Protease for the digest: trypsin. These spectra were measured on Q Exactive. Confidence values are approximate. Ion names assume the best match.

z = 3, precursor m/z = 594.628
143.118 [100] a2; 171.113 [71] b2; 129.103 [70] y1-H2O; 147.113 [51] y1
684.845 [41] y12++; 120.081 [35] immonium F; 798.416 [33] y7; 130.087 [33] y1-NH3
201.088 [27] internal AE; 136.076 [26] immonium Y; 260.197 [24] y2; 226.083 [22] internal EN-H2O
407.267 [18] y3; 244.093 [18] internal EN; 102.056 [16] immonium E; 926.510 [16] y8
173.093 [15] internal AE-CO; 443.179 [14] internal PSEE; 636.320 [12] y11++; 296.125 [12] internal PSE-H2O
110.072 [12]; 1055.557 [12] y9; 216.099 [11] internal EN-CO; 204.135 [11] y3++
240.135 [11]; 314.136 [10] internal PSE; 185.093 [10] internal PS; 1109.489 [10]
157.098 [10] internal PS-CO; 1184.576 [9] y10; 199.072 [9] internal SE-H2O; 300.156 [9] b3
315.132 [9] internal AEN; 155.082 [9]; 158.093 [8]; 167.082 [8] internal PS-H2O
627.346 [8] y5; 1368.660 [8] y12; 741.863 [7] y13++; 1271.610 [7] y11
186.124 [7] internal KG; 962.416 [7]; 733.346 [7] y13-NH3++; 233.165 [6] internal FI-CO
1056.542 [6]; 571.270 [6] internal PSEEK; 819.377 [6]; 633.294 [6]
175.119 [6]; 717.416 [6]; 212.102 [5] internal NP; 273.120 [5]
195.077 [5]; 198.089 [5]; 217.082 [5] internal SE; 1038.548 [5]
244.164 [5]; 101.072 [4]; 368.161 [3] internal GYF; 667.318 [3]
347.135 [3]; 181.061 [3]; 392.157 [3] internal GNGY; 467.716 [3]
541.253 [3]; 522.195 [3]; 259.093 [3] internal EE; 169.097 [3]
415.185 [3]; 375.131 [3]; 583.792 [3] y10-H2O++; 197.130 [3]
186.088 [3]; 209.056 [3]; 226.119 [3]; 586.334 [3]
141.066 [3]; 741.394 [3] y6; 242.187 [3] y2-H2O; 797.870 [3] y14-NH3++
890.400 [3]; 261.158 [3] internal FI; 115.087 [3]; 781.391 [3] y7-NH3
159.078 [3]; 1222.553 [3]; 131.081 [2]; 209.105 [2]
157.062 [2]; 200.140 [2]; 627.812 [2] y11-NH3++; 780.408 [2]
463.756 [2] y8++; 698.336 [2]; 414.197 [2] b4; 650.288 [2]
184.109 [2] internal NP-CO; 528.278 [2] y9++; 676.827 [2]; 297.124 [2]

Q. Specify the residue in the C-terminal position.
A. K, lysine.

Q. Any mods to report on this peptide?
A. The answer is no.

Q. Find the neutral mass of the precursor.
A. Neutral mass: 1780.862 Da; formula: (m/z − 1.00728) × 3.

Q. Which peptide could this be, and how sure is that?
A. VAENPSEEKGNGYFIK
P(correct): 0.99

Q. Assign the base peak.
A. You are looking at a2 at m/z 143.118, which corresponds to the first 2 residues (VA), charge 1+, minus CO.

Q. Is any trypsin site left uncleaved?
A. 1 found, after K9.

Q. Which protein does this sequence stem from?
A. phenylalanine--tRNA ligase (NCU08888, Q1K6A2), residues 536 to 551.